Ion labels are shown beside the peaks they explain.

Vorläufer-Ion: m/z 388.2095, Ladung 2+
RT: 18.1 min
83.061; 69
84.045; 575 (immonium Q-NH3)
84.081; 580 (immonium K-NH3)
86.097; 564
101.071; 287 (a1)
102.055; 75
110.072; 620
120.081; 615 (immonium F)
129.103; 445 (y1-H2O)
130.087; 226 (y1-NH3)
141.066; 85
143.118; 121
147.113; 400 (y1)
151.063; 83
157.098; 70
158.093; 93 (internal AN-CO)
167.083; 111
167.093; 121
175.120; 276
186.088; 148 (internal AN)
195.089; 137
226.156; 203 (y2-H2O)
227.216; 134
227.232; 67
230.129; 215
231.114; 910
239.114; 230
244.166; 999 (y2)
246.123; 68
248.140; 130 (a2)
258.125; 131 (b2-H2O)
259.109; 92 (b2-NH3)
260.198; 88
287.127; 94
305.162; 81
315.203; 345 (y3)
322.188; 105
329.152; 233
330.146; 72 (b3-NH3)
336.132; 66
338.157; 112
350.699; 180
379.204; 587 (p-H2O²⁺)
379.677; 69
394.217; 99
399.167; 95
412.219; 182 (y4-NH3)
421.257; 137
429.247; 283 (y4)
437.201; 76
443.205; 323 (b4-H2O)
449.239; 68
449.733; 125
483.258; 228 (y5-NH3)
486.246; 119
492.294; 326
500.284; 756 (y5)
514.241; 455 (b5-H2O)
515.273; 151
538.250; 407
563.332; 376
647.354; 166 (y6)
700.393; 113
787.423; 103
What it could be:
1. QFANAPK | 0.99
Modified residues: none | Elemental formula: C35H54N10O10 | Mass error: +2.6 ppm | Cleavages seen: 6 of 6 | Source protein: Copine-3 (cpne1, A0A8M2BH47) | Protein positions: 499-505 | Precursor neutral mass: 774.404 Da | Stretches of unproven order: none
Probably mixed in: TM[+15.9949]QSHAAVFR (3+), giving y1 at 175.120, y2 at 322.188, y3 at 421.257, y4 at 492.294, y5 at 563.332, y6 at 700.393, y7 at 787.423

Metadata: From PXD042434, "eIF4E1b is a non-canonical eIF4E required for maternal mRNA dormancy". Sampled organism(s): Danio rerio. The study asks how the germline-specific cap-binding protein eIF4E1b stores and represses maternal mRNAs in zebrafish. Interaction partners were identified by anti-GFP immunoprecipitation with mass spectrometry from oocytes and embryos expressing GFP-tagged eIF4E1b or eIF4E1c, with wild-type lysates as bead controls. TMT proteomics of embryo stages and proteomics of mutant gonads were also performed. Enzyme used for proteolysis: trypsin. Precursor fragmentation: HCD.